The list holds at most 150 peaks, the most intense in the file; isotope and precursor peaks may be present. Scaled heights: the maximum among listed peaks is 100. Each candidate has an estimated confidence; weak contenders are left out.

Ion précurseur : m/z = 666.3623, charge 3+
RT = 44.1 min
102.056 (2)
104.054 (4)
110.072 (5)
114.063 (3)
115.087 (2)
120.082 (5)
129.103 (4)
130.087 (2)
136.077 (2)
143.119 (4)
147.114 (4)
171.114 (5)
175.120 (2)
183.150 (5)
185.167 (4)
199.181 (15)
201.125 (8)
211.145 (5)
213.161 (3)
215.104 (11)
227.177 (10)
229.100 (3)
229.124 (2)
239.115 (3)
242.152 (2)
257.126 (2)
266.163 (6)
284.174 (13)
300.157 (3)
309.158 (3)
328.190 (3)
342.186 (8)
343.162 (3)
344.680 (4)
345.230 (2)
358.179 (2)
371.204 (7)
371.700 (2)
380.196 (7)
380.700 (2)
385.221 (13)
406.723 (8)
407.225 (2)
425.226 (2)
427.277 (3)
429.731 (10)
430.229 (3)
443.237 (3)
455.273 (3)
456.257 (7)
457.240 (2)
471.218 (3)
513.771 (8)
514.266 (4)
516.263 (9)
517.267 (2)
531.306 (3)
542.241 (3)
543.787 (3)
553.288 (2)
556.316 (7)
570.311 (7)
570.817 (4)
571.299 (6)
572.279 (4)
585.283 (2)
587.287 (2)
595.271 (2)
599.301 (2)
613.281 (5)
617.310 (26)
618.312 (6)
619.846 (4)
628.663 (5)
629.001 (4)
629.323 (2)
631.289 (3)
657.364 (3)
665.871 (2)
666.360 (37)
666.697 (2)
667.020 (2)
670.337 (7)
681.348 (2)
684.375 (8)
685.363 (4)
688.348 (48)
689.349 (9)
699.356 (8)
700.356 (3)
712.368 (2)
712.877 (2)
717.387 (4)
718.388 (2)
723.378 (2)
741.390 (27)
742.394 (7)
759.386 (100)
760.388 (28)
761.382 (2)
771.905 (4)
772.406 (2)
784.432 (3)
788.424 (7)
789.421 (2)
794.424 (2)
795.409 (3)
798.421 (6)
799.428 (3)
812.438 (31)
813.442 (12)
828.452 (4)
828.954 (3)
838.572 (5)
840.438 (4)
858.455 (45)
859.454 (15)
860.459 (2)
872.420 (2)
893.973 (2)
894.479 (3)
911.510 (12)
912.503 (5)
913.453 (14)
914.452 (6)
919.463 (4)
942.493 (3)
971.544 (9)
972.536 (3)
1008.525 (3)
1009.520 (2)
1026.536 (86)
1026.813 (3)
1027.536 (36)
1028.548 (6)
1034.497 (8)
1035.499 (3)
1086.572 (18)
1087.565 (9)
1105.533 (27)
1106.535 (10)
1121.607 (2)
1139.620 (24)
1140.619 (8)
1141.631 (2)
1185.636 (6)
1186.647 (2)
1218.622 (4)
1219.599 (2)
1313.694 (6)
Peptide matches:
#1 IPMLTQGAVDIVAATMTHK	high, 99%
Modified residues: none
Elemental formula: C87H149N23O26S2
Theoretical neutral mass: 1996.0486 Da
Mass error: +8.3 ppm
Matched intensity: 70%
Source protein: Amino acid ABC transporter substrate-binding protein (C3Y92_19265, A0A4P6HPM8)
Neutral mass: 1996.065 Da
Order taken from the database: G7-A8
Fragment annotation: 104.05: Imm-M, 110.07: Imm-H, 129.10: y1-18, 130.09: y1-17, 143.12: int AV-28, 147.11: y1, 171.11: int AV, 183.15: a2, 185.17: int IV-28, 211.15: b2, 213.16: int IV, 215.10: int VD, 229.10: int PM, 239.12: int TH, 242.15: int VAA, 257.13: int QGA, 266.16: y2-18, 284.17: y2, 300.16: y5-18^2, 309.16: y5^2, 328.19: int VDI, 342.19: b3, 343.16: int GAVD, 344.68: y6^2, 380.20: y7^2, 380.70: y7^2 iso1, 385.22: y3, 427.28: a4, 429.73: y8^2, 430.23: y8^2 iso1, 443.24: int PMLT, 455.27: b4, 516.26: y4, 517.27: y4 iso1, 543.79: y10^2, 556.32: b5, 599.30: y5-18, 617.31: y5, 618.31: y5 iso1, 628.66: y18^3, 629.00: y18^3 iso1, 666.36: prec^3, 666.70: prec^3 iso1, 670.34: y6-18, 684.38: b6, 688.35: y6, 689.35: y6 iso1, 759.39: y7, 760.39: y7 iso1, 771.91: y15^2, 772.41: y15^2 iso1, 794.42: b8-18, 795.41: b8-17, 812.44: b8, 813.44: b8 iso1, 828.45: y16^2, 828.95: y16^2 iso1, 840.44: y8-18, 858.46: y8, 859.45: y8 iso1, 860.46: y8 iso2, 893.97: y17^2, 894.48: b9-17, 911.51: b9, 942.49: y18^2, 971.54: y9, 1008.53: b10-18, 1009.52: b10-18 iso1, 1026.54: b10, 1027.54: b10 iso1, 1028.55: b10 iso2, 1086.57: y10, 1121.61: b11-18, 1139.62: b11, 1140.62: b11 iso1, 1141.63: b11 iso2, 1185.64: y11, 1186.65: y11 iso1, 1313.69: y13

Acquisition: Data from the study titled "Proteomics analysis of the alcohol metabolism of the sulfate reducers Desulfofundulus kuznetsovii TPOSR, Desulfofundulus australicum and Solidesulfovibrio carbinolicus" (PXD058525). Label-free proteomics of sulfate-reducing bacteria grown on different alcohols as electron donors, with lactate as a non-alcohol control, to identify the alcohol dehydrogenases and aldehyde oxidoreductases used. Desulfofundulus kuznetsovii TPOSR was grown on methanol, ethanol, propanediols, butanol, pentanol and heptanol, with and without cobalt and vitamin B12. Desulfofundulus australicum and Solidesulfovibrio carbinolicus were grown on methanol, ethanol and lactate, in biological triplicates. Recorded for this sample: material: cells; genotype: wild type; treatment: electron donor: methanol; dose: 20 mM; medium: sulfate basal medium with cobalt and vitamin B12; time: mid-exponential phase. For digestion, trypsin was used. The spectra come from Orbitrap Exploris 480, and fragmentation was by HCD.